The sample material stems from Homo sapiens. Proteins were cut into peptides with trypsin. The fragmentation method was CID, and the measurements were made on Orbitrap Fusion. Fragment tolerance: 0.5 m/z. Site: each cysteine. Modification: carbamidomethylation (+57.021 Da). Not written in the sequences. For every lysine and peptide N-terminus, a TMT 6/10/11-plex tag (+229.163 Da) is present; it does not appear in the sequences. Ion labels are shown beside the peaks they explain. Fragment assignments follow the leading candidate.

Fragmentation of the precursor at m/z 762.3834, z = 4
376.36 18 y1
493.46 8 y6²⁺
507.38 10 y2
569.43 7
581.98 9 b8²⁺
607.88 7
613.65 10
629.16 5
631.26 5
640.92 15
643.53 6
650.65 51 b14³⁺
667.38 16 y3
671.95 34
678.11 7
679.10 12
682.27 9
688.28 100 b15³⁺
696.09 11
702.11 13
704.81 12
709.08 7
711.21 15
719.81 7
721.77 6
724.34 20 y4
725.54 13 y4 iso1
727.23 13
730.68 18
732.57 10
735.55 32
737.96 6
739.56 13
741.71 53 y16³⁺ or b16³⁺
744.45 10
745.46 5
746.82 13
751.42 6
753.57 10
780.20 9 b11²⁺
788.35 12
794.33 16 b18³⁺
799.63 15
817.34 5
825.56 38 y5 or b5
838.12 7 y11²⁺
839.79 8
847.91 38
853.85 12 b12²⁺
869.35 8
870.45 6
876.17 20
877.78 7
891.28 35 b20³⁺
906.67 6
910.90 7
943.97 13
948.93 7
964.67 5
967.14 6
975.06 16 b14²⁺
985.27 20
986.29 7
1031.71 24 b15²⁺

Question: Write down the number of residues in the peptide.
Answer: 21 amino acid residues.

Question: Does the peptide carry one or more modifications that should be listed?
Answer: Reportable modification: yes; oxidation on M12.

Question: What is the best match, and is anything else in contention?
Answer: RTPLQHEAPLWM[+15.9949]DQLCTGCMK
Confidence in the match: 99%

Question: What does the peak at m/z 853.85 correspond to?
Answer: The peak at m/z 853.85 is assigned to b12²⁺, which represents the first 12 residues (RTPLQHEAPLWM), charge 2+.

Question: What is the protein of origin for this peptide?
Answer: 5'-nucleotidase domain-containing protein 2 (NT5DC2, Q9H857), residues 489 to 509.